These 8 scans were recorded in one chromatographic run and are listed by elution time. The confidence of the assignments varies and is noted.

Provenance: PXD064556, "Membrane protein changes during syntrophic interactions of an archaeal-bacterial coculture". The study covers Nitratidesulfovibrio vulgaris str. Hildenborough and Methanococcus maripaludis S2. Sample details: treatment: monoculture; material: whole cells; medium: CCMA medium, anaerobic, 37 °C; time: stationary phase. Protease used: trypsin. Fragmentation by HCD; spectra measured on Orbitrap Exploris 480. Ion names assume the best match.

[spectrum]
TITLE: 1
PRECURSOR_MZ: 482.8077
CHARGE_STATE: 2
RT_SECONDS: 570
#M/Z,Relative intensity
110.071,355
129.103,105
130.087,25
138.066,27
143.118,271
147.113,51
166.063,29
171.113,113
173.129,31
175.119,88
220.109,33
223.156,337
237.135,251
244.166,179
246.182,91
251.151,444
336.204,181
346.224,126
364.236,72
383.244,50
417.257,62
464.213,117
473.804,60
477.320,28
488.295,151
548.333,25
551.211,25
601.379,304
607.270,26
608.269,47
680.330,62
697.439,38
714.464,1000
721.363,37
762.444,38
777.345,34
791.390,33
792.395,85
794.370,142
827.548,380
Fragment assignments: 175.119 is y1 +R, 417.257 is y4 +GGK, 488.295 is y5 +A, 601.379 is y6 +L, 714.464 is y7 +L, 827.548 is y8 +L, 251.151 is b2 +HL, 364.236 is b3 +L, 477.320 is b4 +L, 697.439 is y7-NH3, 346.224 is b3-H2O, 223.156 is a2, 473.804 is precursor-H2O^2, 110.071 is H immonium
Peptide call: HLLLAGGKR
Assignment confidence: 0.99
Close rivals: none

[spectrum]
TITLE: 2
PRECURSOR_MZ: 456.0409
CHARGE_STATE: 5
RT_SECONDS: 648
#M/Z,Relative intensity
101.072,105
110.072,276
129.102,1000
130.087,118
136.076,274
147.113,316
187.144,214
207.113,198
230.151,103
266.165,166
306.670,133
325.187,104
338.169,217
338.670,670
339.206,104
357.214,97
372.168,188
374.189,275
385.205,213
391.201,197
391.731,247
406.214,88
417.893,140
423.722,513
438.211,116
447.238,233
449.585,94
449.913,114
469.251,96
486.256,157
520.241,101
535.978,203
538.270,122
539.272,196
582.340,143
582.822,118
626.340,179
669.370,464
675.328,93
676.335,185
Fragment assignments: 147.113 is y1 +K, 266.165 is y5^2, 486.256 is y13^3, 129.102 is y1-H2O, 130.087 is y1-NH3, 101.072 is Q immonium, 110.072 is H immonium, 136.076 is Y immonium
Peptide call: ADVKYDKPTAYHQLDGKAQK
Assignment confidence: 0.60
Close rivals: none
Another precursor seems to contribute: YAHFPM[+15.9949]K (2+, m/z 455.22): 372.168 is b3, 391.201 is y3, 538.270 is y4, 675.328 is y5

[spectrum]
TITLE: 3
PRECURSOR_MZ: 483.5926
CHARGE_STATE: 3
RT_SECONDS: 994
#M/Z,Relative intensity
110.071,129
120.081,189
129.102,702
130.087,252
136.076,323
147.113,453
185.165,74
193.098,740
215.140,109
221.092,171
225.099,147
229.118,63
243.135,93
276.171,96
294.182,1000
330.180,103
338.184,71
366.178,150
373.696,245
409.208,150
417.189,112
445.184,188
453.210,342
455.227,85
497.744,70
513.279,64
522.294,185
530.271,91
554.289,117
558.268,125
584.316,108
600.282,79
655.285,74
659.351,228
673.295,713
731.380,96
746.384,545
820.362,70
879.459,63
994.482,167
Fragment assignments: 879.459 is y8, 994.482 is y9 +D, 497.744 is y9^2, 554.289 is y10^2 +I, 243.135 is b2 +IE, 215.140 is a2
Peptide call: IEVIDSDSVTSKR
Assignment confidence: 0.90
Close rivals: none

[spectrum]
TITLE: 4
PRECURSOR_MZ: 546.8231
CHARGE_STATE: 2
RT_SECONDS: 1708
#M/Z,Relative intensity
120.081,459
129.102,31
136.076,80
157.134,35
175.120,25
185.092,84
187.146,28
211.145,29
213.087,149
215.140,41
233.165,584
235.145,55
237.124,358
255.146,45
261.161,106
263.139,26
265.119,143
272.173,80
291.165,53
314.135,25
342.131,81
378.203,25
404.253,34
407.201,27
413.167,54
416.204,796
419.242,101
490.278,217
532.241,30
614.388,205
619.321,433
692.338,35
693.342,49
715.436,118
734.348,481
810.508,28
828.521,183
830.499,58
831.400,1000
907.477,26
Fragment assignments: 291.165 is y3 +SGK, 404.253 is y4 +I, 614.388 is y6 +PL, 715.436 is y7 +T, 828.521 is y8 +L, 265.119 is b2 +TY, 378.203 is b3 +L, 129.102 is y1-H2O, 810.508 is y8-H2O, 237.124 is a2, 136.076 is Y immonium
Peptide call: TYLTPLISGK
Assignment confidence: 0.99
Close rivals: none
Another precursor seems to contribute: FLPDEAFPR (2+, m/z 546.28): 175.120 is y1, 261.161 is b2, 272.173 is y2, 419.242 is y3, 490.278 is y4, 619.321 is y5, 734.348 is y6, 831.400 is y7

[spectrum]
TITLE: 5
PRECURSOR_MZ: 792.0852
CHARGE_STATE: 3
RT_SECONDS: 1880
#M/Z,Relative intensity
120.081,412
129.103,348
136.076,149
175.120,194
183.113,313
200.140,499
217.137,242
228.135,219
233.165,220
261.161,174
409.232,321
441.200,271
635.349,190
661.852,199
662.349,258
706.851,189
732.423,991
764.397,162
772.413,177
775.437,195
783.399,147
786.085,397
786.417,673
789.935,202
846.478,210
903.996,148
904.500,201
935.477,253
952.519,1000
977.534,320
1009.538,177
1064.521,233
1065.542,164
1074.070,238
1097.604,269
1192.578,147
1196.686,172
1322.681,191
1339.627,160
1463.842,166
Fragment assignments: 175.120 is y1 +R, 662.349 is y6, 775.437 is y7 +I, 1097.604 is y10 +GHK, 1196.686 is y11 +V, 1463.842 is y14 +PAV, 732.423 is y14^2, 789.935 is y15^2 +D, 846.478 is y16^2 +L, 903.996 is y17^2 +D, 952.519 is y18^2 +P, 1009.538 is y19^2 +N, 1074.070 is y20^2 +E, 228.135 is b2 +QV, 1065.542 is y20-NH3^2, 200.140 is a2, 786.085 is precursor-H2O^3, 786.417 is precursor-NH3^3, 441.200 is internal PDLD, 904.500 is y17^2+i
Peptide call: QVENPDLDPAVVGHKIASSLER
Assignment confidence: 0.99
Close rivals: none

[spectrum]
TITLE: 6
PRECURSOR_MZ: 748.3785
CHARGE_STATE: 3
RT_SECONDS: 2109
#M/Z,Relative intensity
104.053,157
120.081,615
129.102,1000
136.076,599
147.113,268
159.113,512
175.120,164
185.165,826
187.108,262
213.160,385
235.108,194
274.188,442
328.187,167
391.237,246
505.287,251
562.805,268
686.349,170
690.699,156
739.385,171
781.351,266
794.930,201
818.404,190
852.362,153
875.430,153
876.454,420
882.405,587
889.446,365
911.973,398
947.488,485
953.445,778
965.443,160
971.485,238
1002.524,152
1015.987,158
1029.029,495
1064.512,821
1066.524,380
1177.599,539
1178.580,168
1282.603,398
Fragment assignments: 147.113 is y1 +K, 391.237 is y3 +PF, 781.351 is y6 +EM[+15.9949]N, 882.405 is y7 +T, 953.445 is y8 +A, 1066.524 is y9 +I, 1015.987 is y18^2, 213.160 is b2 +LV, 328.187 is b3 +D, 1064.512 is b10, 1177.599 is b11 +I, 129.102 is y1-H2O, 818.404 is y7-CH4SO, 889.446 is y8-CH4SO, 1002.524 is y9-CH4SO, 185.165 is a2, 104.053 is M immonium, 120.081 is F immonium, 136.076 is Y immonium
Peptide call: LVDYMDKGAAIIATEM[+15.9949]NPFK
Assignment confidence: 0.90
Close rivals: none

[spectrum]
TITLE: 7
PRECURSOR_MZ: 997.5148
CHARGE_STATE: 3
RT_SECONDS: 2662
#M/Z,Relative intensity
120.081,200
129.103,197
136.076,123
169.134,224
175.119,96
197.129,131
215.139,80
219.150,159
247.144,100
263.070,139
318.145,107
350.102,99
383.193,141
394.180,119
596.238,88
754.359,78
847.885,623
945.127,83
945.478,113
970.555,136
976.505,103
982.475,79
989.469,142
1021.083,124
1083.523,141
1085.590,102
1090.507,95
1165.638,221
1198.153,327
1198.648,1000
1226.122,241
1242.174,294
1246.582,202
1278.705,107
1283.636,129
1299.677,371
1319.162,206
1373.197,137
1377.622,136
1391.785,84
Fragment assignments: 175.119 is y1 +R, 1165.638 is y10, 1278.705 is y11 +I, 1391.785 is y12 +L, 1198.153 is y21^2, 247.144 is b2 +VF, 394.180 is b3 +M[+15.9949], 596.238 is b5 +DS, 219.150 is a2, 350.102 is internal M[+15.9949]DS, 120.081 is F immonium, 136.076 is Y immonium
Peptide call: VFM[+15.9949]DSPEETYSLLALIGNTEKYAVKR
Assignment confidence: 0.90
Close rivals: none

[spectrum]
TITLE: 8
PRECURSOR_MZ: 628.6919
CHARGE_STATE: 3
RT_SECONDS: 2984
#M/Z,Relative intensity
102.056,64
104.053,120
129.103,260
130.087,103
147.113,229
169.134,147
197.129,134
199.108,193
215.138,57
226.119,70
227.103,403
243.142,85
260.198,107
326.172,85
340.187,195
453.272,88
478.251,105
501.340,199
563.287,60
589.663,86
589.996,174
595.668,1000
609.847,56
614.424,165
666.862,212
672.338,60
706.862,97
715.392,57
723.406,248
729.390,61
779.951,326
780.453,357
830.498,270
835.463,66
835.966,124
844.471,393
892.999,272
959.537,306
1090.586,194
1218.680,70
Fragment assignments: 147.113 is y1 +K, 260.198 is y2 +I, 501.340 is y5 +GAL, 614.424 is y6 +L, 830.498 is y8 +SE, 959.537 is y9 +E, 1090.586 is y10 +M, 1218.680 is y11 +K, 609.847 is y11^2, 666.862 is y12^2 +N, 723.406 is y13^2 +I, 779.951 is y14^2 +I, 844.471 is y15^2 +E, 892.999 is y16^2 +P, 595.668 is y16^3, 197.129 is b2 +VP, 326.172 is b3 +E, 129.103 is y1-H2O, 130.087 is y1-NH3, 835.463 is y15-H2O^2, 169.134 is a2, 199.108 is internal PE-CO, 227.103 is internal PE, 340.187 is internal PEI, 453.272 is internal PEII, 102.056 is E immonium, 104.053 is M immonium, 780.453 is y14^2+i, 835.966 is y15-H2O^2+i
Peptide call: VPEIINKMESELGALIK
Assignment confidence: 0.99
Close rivals: none